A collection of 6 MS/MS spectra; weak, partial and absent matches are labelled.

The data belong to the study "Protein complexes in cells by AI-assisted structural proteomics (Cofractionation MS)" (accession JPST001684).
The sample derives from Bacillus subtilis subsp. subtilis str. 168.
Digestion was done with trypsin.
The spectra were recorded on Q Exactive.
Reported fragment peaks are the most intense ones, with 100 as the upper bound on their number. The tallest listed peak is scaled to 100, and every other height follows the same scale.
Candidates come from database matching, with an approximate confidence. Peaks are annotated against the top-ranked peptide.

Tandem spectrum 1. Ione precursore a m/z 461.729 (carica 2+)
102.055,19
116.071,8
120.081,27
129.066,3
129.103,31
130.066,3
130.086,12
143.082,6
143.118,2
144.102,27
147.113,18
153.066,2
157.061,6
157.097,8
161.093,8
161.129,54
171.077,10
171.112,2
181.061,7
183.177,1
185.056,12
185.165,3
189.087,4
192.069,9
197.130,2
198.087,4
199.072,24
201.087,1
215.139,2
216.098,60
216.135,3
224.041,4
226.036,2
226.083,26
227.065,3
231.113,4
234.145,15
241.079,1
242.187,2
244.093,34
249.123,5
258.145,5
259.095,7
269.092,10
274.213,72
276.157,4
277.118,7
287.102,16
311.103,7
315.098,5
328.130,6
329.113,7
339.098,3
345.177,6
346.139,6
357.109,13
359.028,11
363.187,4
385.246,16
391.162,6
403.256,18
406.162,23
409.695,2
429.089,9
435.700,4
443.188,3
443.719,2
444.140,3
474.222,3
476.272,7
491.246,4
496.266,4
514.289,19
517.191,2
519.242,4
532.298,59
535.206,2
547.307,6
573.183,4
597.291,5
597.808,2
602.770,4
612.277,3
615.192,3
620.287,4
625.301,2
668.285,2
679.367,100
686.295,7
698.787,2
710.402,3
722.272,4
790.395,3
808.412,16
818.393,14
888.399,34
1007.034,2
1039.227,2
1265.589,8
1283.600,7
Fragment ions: [(147.113, "y1"), (403.256, "y3"), (532.298, "y4"), (679.367, "y5"), (808.412, "y6"), (244.093, "b2"), (391.162, "b3"), (129.103, "y1-H2O"), (130.086, "y1-NH3"), (242.187, "y2-H2O"), (385.246, "y3-H2O"), (514.289, "y4-H2O"), (790.395, "y6-H2O"), (226.083, "b2-H2O"), (227.065, "b2-NH3"), (216.098, "a2"), (406.162, "int(EFE)"), (102.055, "imm. E"), (120.081, "imm. F")]
Call: NEFEE[Methyl]IK
Confidence in the match: favoured

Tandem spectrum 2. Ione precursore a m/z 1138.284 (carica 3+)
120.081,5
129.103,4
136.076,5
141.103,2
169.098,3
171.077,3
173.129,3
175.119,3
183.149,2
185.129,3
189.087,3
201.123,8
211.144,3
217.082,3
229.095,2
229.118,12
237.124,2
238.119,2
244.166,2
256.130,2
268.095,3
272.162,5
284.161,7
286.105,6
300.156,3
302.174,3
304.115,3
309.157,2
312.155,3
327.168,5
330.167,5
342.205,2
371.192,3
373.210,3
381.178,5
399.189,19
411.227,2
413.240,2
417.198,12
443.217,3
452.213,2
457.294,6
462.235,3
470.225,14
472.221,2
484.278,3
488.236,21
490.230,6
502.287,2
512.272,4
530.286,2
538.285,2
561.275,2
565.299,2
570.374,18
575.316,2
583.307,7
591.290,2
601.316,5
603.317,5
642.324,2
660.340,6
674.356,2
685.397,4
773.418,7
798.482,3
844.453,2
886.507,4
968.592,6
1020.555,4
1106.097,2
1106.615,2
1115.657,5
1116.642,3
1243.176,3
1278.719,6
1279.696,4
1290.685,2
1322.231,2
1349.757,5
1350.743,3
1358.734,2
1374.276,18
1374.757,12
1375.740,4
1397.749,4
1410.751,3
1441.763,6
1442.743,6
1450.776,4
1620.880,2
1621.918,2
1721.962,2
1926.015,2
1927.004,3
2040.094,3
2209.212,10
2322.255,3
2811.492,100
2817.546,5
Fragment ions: [(244.166, "y2"), (457.294, "y4"), (570.374, "y5"), (685.397, "y6"), (798.482, "y7"), (968.592, "y9"), (1115.657, "y10"), (1278.719, "y11"), (1349.757, "y12"), (1620.880, "y15"), (1721.962, "y16"), (1926.015, "y18"), (2209.212, "y21"), (2322.255, "y22"), (1243.176, "y23++"), (1322.231, "y25++"), (2811.492, "y27"), (1441.763, "y28++"), (229.118, "b2"), (330.167, "b3"), (417.198, "b4"), (530.286, "b5"), (601.316, "b6"), (129.103, "y1-H2O"), (1397.749, "y27-NH3++"), (312.155, "b3-H2O"), (399.189, "b4-H2O"), (512.272, "b5-H2O"), (583.307, "b6-H2O"), (201.123, "a2"), (302.174, "a3"), (502.287, "a5"), (141.103, "int(AP-CO)"), (169.098, "int(AP)"), (171.077, "int(TS-H2O)"), (185.129, "int(LA)"), (189.087, "int(TS)"), (217.082, "int(DT)"), (238.119, "int(PAS-H2O)"), (256.130, "int(PAS)"), (272.162, "int(SLA)"), (286.105, "int(DTS-H2O)"), (304.115, "int(DTS)"), (327.168, "int(APAS)"), (342.205, "int(LLD)"), (373.210, "int(TSLA)"), (490.230, "int(PASAY)"), (603.317, "int(PASAYL)"), (120.081, "imm. F"), (136.076, "imm. Y"), (1927.004, "y18 isotope")]
Call: IDTSLAPASAYLGILGM[Oxidation]TGLTAYFGLLDIGRPK at M+1
Confidence in the match: secure
Chemical formula: C156H251N37O46S
Monoisotopic mass: 3410.8160 Da

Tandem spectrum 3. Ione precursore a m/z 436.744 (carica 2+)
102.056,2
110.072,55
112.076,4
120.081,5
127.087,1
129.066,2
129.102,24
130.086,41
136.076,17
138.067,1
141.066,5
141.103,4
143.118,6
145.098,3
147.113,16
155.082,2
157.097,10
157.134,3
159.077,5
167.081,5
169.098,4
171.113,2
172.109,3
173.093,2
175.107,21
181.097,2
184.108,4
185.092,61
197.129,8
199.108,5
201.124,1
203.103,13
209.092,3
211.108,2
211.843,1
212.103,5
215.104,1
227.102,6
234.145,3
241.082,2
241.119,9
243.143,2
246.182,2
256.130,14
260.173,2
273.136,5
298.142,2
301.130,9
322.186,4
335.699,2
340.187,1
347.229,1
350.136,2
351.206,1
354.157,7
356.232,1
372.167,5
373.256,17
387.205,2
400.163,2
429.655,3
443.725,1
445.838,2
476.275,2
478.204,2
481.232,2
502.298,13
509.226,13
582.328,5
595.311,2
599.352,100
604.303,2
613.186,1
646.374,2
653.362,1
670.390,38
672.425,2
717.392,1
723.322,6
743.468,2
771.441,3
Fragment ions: [(260.173, "y2"), (373.256, "y3"), (502.298, "y4"), (599.352, "y5"), (670.390, "y6"), (335.699, "y6++"), (771.441, "y7"), (203.103, "b2"), (172.109, "y1-NH3"), (243.143, "y2-NH3"), (356.232, "y3-NH3"), (582.328, "y5-NH3"), (653.362, "y6-NH3"), (185.092, "b2-H2O"), (256.130, "b3-H2O"), (595.311, "b6-H2O"), (175.107, "a2"), (141.103, "int(AP-CO)"), (145.098, "int(TA-CO)"), (155.082, "int(TA-H2O)"), (169.098, "int(AP)"), (173.093, "int(TA)"), (199.108, "int(PE-CO)"), (209.092, "int(PE-H2O)"), (227.102, "int(PE)"), (298.142, "int(APE)"), (340.187, "int(PEI)"), (102.056, "imm. E")]
Call: TTAPEIAR[Methyl]
Confidence in the match: probable
Chemical formula: C37H65N11O13
Monoisotopic mass: 871.4763 Da

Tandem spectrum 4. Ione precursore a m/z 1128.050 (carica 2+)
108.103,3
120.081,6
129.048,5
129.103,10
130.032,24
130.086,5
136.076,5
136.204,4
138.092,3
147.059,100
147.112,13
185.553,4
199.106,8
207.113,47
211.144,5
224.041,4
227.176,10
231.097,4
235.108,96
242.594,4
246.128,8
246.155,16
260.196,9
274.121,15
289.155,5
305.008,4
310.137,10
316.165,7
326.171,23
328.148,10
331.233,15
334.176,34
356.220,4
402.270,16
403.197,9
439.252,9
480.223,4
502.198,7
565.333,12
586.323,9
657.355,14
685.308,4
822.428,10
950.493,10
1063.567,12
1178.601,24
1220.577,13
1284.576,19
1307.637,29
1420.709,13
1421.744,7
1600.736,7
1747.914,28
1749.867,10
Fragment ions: [(147.112, "y1"), (260.196, "y2"), (331.233, "y3"), (402.270, "y4"), (565.333, "y5"), (822.428, "y7"), (950.493, "y8"), (1063.567, "y9"), (1178.601, "y10"), (1307.637, "y11"), (1420.709, "y12"), (235.108, "b2"), (334.176, "b3"), (129.103, "y1-H2O"), (130.086, "y1-NH3"), (316.165, "b3-H2O"), (207.113, "a2"), (199.106, "int(PT)"), (231.097, "int(TE)"), (246.128, "int(VC[+71.0371]-CO)"), (274.121, "int(VC[+71.0371])"), (310.137, "int(PTE-H2O)"), (328.148, "int(PTE)"), (502.198, "int(C[+71.0371]PTE)"), (120.081, "imm. F"), (136.076, "imm. Y")]
Call: SFVC[+71.0371]PTELEDLQEQYAALK
Confidence in the match: probable

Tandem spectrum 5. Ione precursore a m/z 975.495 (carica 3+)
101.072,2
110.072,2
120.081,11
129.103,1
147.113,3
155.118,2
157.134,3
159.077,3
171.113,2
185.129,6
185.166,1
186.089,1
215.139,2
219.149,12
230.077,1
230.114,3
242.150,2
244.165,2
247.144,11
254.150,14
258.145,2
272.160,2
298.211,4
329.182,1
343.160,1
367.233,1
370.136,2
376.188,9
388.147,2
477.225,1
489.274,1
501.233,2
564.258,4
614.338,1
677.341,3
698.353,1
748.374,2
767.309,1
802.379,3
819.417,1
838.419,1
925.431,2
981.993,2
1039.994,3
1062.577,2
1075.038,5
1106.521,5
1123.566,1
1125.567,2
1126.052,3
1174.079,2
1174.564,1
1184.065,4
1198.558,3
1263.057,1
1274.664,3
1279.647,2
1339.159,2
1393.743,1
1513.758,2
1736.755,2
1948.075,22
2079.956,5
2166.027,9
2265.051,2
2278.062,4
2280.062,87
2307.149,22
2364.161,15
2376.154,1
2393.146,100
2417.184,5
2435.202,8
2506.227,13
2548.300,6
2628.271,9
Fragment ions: [(147.113, "y1"), (1075.038, "y20++"), (1125.567, "y21++"), (2307.149, "y22"), (2435.202, "y23"), (2548.300, "y24"), (1274.664, "y24++"), (1339.159, "y25++"), (247.144, "b2"), (376.188, "b3"), (489.274, "b4"), (129.103, "y1-H2O"), (258.145, "y2-H2O"), (329.182, "y3-H2O"), (2417.184, "y23-H2O"), (219.149, "a2"), (242.150, "int(GLA)"), (343.160, "int(DLN)"), (101.072, "imm. Q"), (120.081, "imm. F")]
Call: FVELQGTGEEATFSREDLNGLLGLAEK at M+1
Confidence in the match: probable
Chemical formula: C128H203N33O45
Monoisotopic mass: 2922.4611 Da

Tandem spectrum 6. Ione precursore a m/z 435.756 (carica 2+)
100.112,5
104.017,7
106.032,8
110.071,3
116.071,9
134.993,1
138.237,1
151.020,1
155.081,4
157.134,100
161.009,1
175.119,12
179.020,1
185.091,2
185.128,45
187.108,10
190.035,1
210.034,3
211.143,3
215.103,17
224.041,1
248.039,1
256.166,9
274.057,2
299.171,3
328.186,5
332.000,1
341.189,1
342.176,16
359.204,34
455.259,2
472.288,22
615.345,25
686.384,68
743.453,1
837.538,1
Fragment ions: [(175.119, "y1"), (359.204, "y3"), (472.288, "y4"), (615.345, "y5"), (686.384, "y6"), (185.128, "b2"), (256.166, "b3"), (341.189, "y3-H2O"), (342.176, "y3-NH3"), (455.259, "y4-NH3"), (299.171, "y5-H2O++"), (157.134, "a2"), (185.091, "int(PS)"), (187.108, "int(AE[Methyl]-CO)"), (211.143, "int(LP)"), (215.103, "int(AE[Methyl])"), (328.186, "int(LAE[Methyl])")]
Call: ALAE[Methyl]LPSR
Confidence in the match: probable
Chemical formula: C38H67N11O12
Monoisotopic mass: 869.4971 Da